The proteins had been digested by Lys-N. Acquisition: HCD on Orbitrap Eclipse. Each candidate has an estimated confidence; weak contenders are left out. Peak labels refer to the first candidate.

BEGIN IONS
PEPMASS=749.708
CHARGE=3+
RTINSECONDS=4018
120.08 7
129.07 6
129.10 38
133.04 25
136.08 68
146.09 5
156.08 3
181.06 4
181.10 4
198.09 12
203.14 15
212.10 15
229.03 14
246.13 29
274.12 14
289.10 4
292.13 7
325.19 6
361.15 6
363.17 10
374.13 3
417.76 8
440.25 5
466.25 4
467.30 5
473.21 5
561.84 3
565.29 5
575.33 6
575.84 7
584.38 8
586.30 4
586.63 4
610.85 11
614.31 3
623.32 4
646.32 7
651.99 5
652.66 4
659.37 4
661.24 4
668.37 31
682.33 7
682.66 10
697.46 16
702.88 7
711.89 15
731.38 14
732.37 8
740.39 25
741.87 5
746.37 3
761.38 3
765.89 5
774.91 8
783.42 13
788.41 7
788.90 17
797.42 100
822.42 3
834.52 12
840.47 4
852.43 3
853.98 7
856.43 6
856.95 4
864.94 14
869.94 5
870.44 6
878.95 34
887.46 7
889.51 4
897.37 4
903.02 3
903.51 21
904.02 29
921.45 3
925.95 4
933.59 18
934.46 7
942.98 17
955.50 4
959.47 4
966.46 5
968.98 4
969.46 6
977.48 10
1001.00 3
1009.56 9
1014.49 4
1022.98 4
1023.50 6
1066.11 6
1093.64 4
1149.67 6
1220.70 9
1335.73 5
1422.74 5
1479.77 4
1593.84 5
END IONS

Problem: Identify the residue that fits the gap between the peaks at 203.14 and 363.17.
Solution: The peaks are 160.03 apart, matching cysteine (C) with carbamidomethylation with residue mass 160.03.

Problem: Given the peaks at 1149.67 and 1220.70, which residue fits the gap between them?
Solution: The residue matching the gap of 71.03 is alanine (A), residue mass 71.04.

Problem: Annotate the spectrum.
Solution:
203.14: y2 +IA
363.17: y3 +C(cam)
584.38: b5
697.46: b6 +I
834.52: b7 +H
417.76: b7(2+)
933.59: b8 +V
467.30: b8(2+)
1149.67: b10 +SE
575.33: b10(2+)
1220.70: b11 +A
610.85: b11(2+)
1335.73: b12 +D
668.37: b12(2+)
1422.74: b13 +S
711.89: b13(2+)
1479.77: b14 +G
740.39: b14(2+)
1593.84: b15 +N
797.42: b15(2+)
878.95: b16(2+) +Y
942.98: b17(2+) +Q
1022.98: b18(2+) +C(cam)
473.21: y4-H2O
659.37: b12-H2O(2+)
702.88: b13-H2O(2+)
731.38: b14-H2O(2+)
788.41: b15-H2O(2+)
788.90: b15-NH3(2+)
869.94: b16-H2O(2+)
870.44: b16-NH3(2+)
934.46: b17-NH3(2+)
1014.49: b18-NH3(2+)
246.13: internal C(cam)I-CO
274.12: internal C(cam)I
289.10: internal QC(cam)
292.13: internal YQ
374.13: internal DSGN
133.04: immonium C(cam)
136.08: immonium Y
575.84: b10(2+) M+1

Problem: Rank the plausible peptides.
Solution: KTLQIIHVSEADSGNYQC(cam)IA
Est. probability: 99%
Close rivals: nothing close

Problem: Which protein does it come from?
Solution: Neuronal cell adhesion molecule (NRCAM, Q92823), residues 323 to 342.

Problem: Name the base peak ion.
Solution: The annotation at m/z 797.42 is b15(2+), which stands for the first 15 residues (KTLQIIHVSEADSGN), charge 2+.

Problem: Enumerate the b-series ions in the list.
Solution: b5, b6, b7, b8, b10, b11, b12, b13, b14, b15, b16, b17 and b18.

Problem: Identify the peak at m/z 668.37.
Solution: The identity of the m/z 668.37 peak is b12(2+): the first 12 residues (KTLQIIHVSEAD), charge 2+.